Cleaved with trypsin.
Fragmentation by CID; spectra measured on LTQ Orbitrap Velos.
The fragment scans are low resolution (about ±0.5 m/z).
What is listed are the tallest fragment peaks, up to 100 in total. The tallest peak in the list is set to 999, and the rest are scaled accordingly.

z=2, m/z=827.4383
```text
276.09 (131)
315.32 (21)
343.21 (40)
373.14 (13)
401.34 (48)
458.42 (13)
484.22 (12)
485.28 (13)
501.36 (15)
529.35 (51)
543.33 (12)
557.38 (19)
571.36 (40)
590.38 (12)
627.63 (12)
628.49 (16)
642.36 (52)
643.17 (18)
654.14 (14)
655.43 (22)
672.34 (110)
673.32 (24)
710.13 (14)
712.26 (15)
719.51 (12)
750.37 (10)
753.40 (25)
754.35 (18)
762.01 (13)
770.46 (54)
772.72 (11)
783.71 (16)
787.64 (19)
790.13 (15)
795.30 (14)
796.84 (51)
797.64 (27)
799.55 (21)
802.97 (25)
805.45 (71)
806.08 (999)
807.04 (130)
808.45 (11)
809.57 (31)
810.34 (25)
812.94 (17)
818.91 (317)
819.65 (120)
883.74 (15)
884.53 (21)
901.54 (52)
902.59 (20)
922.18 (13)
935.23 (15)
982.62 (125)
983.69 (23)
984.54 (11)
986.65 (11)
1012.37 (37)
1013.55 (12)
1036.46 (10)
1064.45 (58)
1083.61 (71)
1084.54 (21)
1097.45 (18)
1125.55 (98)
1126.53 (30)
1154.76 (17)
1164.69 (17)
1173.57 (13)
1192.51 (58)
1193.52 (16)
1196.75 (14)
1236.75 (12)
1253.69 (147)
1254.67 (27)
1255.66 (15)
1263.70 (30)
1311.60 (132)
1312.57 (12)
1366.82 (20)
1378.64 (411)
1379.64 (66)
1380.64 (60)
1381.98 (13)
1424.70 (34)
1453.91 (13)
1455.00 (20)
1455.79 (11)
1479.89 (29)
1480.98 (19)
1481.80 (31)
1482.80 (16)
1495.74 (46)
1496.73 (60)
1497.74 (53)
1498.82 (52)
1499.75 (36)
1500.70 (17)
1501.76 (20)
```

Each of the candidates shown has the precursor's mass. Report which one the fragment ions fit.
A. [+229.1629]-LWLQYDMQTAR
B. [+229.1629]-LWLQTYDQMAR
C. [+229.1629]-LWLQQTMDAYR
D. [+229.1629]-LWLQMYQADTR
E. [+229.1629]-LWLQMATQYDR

D
Matches among the b and y ions: 9 for A, 10 for B, 10 for C, 17 for D and 11 for E.

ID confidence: firm
Annotation:
- y2, 276.09
- y8, 1012.37
- y9, 1125.55
- y10, 1311.60
- b1, 343.21
- b2, 529.35
- b3, 642.36
- b4, 770.46
- b5, 901.54
- b6, 1064.45
- b7, 1192.51
- b8, 1263.70
- b9, 1378.64
- a1, 315.32
- b3 iso1, 643.17
- b5 iso1, 902.59
- y8 iso1, 1013.55
- y9 iso1, 1126.53
- b7 iso1, 1193.52
- y10 iso1, 1312.57
- b9 iso1, 1379.64